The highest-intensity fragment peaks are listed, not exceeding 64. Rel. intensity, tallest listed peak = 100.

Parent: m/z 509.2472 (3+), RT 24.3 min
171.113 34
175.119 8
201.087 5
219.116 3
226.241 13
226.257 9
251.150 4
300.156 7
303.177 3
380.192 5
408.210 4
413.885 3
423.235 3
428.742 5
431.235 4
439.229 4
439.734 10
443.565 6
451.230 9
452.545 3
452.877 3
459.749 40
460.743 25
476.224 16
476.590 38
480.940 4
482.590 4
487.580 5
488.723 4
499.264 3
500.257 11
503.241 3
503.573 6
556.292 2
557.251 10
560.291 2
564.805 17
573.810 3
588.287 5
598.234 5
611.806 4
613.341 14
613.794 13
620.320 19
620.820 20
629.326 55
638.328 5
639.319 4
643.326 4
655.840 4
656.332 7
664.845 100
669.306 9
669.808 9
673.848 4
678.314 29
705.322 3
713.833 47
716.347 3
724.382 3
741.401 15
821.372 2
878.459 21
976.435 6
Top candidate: VAELHHQLS[+79.9663]QQR
Reliability: confident, 99%
Mods: phosphorylation on S9
Calculated monoisotopic mass: 1524.7198 Da
Measured neutral mass: 1524.720 Da
Assigned peaks: 175.119: y1; 303.177: y2; 431.235: y3; 598.234: y4; 976.435: y7; 488.723: y7++; 557.251: y8++; 613.794: y9++; 678.314: y10++; 452.545: y10+++; 713.833: y11++; 476.224: y11+++; 171.113: b2; 300.156: b3; 408.210: b7++; 500.257: y4-H3PO4; 613.341: y5-H3PO4; 741.401: y6-H3PO4; 821.372: y6-H2O; 878.459: y7-H3PO4; 439.734: y7-H3PO4++; 564.805: y9-H3PO4++; 629.326: y10-H3PO4++; 669.306: y10-H2O++; 669.808: y10-NH3++; 664.845: y11-H3PO4++; 705.322: y11-NH3++; 499.264: b9-H3PO4++; 476.590: precursor-H3PO4+++; 503.241: precursor-H2O+++; 503.573: precursor-NH3+++; 201.087: internal AE; 251.150: internal LH; 380.192: internal ELH; 451.230: internal AELH; 452.877: y10+++ isotope

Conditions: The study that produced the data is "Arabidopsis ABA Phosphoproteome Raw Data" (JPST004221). The sample is from Arabidopsis thaliana. The proteins had been digested by trypsin. The measurements used Q Exactive as the mass spectrometer and HCD for fragmentation.